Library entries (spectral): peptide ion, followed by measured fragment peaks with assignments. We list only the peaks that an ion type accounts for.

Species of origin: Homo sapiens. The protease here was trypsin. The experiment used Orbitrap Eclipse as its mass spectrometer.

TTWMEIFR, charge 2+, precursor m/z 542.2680
86.096,"10" "imm(L/I)"
120.080,"8" "imm(F)"
159.091,"38" "imm(W)"
175.107,"30" "a2"
203.102,"18" "b2"
261.089,"5" "int(ME)"
288.134,"8" "int(TW)"
371.170,"7" "b3-H2O"
432.707,"20" "y6-NH3²⁺"
435.273,"11" "y3"
564.315,"43" "y4"
695.355,"72" "y5"
881.435,"100" "y6"
982.472,"6" "y7"
Confidence in the match: almost certain